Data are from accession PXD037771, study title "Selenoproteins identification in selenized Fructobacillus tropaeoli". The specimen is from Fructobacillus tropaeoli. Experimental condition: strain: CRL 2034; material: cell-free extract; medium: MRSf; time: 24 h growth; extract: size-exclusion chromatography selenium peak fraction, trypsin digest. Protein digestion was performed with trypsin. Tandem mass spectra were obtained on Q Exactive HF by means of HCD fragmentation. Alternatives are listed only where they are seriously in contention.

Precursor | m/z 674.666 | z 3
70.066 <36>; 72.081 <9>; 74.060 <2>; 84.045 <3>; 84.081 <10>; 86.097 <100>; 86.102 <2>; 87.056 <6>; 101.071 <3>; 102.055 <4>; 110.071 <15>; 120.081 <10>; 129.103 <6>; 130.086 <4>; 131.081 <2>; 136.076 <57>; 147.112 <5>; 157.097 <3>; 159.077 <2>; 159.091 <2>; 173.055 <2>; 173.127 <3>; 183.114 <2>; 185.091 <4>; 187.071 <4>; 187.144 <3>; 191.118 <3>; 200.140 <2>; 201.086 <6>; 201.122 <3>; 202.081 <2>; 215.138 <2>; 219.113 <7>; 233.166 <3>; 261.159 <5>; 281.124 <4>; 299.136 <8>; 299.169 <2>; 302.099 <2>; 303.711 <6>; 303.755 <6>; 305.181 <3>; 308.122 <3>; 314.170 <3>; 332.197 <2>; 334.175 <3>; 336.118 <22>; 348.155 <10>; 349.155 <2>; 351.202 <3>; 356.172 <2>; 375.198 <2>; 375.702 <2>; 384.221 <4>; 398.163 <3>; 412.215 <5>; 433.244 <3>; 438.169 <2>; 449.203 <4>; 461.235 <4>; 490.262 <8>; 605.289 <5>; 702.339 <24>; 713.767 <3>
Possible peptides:
#1 DGYLFAELPSNLPDGQGTK [99%]
PTMs: none
Monoisotopic mass: 2020.9742 Da
Share of listed intensity explained: 82%
From protein: Peptidase T (pepT, A0ABN9YQ02)
Protein's organism: Fructobacillus tropaeoli
What each peak is: 70.066 = imm. P | 74.060 = y1++ | 84.045 = imm. E-H2O | 84.081 = imm. K-NH3 | 86.097 = imm. L/I | 87.056 = imm. N | 101.071 = imm. Q | 102.055 = imm. E | 120.081 = imm. F | 129.103 = y1-H2O | 130.086 = y1-NH3 | 131.081 = internal-GT-CO | 136.076 = imm. Y | 147.112 = y1 | 157.097 = internal-PS-CO | 159.077 = internal-GT | 173.055 = b2 | 185.091 = internal-PS | 191.118 = internal-FA-CO | 201.086 = internal-AE | 202.081 = internal-SN | 219.113 = internal-FA | 233.166 = internal-LF-CO | 261.159 = internal-LF | 281.124 = internal-PSN-H2O | 299.136 = internal-PSN | 305.181 = y3 | 308.122 = a3 | 314.170 = internal-AEL | 332.197 = internal-LFA | 334.175 = internal-GYL | 336.118 = b3 | 348.155 = internal-FAE | 412.215 = internal-LPSN | 433.244 = y4 | 449.203 = b4 | 461.235 = internal-LFAE | 490.262 = y5 | 605.289 = y6 | 702.339 = y7